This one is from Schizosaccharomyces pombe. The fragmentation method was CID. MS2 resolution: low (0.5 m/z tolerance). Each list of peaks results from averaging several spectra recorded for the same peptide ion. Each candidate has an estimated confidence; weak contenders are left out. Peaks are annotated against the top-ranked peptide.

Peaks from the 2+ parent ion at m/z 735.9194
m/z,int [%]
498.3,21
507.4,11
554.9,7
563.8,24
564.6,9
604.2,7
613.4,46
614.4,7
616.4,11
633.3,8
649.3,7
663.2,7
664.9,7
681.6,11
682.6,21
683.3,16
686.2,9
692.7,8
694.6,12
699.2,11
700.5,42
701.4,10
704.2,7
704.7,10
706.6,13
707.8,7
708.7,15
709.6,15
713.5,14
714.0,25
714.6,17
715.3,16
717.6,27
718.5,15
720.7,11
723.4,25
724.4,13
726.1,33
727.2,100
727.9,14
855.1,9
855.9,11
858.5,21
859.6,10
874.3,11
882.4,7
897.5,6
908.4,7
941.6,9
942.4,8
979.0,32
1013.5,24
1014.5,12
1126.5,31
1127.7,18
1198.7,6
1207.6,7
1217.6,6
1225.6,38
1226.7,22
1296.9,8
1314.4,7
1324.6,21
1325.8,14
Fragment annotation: 616.4 = y6, 858.5 = y8 +LE, 1217.6 = y11 +FPD, 498.3 = b4, 613.4 = b5 +D, 1013.5 = b9, 507.4 = b9++, 1126.5 = b10 +L, 1225.6 = b11 +V, 1324.6 = b12 +V, 1207.6 = b11-H2O, 727.2 = prec-H2O++, 614.4 = b5 isotope, 859.6 = y8 isotope, 1014.5 = b9 isotope, 1127.7 = b10 isotope, 1226.7 = b11 isotope
Sequence: RPFPDLESALVVK
Confidence: 99%
PTMs: none
Share of listed intensity explained: 39%
Source protein: ATP-dependent helicase fft3 (fft3, O42861)
Protein's organism: Schizosaccharomyces pombe
Order taken from the database: R1-P2, F3-P4, L6-E7, S8-A9